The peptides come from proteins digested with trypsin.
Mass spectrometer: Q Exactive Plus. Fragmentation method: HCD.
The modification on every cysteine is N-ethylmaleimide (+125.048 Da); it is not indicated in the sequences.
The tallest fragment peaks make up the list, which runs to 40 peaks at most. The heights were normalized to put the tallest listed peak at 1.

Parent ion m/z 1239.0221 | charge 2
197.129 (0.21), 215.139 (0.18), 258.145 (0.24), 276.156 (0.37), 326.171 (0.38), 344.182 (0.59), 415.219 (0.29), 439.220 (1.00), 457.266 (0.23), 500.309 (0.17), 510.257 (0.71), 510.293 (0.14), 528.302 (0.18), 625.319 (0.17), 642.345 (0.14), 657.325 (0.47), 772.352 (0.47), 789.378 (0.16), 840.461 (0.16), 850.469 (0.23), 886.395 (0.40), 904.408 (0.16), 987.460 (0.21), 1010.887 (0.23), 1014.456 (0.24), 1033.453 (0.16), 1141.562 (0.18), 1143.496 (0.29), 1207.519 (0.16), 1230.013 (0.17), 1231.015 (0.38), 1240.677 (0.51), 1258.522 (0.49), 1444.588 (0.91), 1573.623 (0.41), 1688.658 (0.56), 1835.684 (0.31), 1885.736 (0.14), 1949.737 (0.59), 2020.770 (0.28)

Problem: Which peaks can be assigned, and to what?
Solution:
276.156  y(2) +EK
439.220  y(3) +Y
510.257  y(4) +A
657.325  y(5) +F
772.352  y(6) +D
886.395  y(7) +N
1014.456  y(8) +Q
1143.496  y(9) +E
1258.522  y(10) +D
1444.588  y(12) +GE
1573.623  y(13) +E
1688.658  y(14) +D
1835.684  y(15) +M(+15.99)
1949.737  y(16) +N
2020.770  y(17) +A
1010.887  y(17)^2
215.139  b(2) +LT
344.182  b(3) +E
457.266  b(4) +L
528.302  b(5) +A
642.345  b(6) +N
789.378  b(7) +M(+15.99)
904.408  b(8) +D
1033.453  b(9) +E
258.145  y(2)-H2O
1885.736  y(16)-CH4SO
197.129  b(2)-H2O
326.171  b(3)-H2O
510.293  b(5)-H2O
625.319  b(6)-NH3
500.309  a(5)
1230.013  precursor-H2O^2
415.219  int TELA

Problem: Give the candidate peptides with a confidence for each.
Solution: LTELANM(+15.99)DEGEDEQNDFAYEK
Confidence: near certain, 99%

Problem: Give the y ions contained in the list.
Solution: y2, y3, y4, y5, y6, y7, y8, y9, y10, y12, y13, y14, y15, y16 and y17.

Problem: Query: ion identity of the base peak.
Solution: m/z 439.220 is labelled y(3), which refers to the last 3 residues (YEK), charge 1+.

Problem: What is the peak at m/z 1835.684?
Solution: The annotation at m/z 1835.684 is y(15), which stands for the last 15 residues (MDEGEDEQNDFAYEK), charge 1+.